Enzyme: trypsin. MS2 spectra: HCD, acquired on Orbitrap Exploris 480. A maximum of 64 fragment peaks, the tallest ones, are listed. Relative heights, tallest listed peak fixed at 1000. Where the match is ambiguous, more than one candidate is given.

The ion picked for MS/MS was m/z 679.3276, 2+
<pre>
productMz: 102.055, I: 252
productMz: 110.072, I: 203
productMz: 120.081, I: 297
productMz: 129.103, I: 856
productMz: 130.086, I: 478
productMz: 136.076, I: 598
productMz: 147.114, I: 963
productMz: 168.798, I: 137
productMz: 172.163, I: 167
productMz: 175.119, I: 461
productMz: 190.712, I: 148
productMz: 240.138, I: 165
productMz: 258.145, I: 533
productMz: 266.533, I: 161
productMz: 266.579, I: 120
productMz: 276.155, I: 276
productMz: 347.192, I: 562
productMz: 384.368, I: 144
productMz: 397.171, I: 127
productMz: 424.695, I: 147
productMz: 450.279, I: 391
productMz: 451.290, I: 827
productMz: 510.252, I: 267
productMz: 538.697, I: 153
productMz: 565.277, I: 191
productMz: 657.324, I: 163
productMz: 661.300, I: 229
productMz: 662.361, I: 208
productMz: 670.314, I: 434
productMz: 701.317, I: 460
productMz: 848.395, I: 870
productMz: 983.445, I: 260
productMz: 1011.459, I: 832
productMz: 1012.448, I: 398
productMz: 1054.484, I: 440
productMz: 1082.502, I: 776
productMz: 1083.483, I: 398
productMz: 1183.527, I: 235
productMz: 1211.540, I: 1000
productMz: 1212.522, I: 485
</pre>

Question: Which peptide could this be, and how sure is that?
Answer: SAREQEFYAEK
Confidence: 99%

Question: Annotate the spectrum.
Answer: 102.055 imm(E), 120.081 imm(F), 129.103 y1-18, 130.086 y1-17, 136.076 imm(Y), 147.114 y1, 258.145 y2-18, 276.155 y2, 347.192 y3, 424.695 b7^2, 510.252 y4, 657.324 y5, 670.314 precursor-18^2, 701.317 b6, 848.395 b7, 1011.459 b8, 1082.502 b9, 1211.540 b10

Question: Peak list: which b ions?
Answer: b6, b7, b8, b9 and b10.

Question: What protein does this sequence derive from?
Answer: CxxC-x17-CxxC domain protein (DEACI_1344, A0A8S0XBB4), residues 19 to 29.

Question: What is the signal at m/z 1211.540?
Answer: m/z 1211.540 is b10: the first 10 residues (SAREQEFYAE), charge 1+.

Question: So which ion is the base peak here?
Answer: The ion observed at m/z 1211.540 is b10. It represents the first 10 residues (SAREQEFYAE), charge 1+.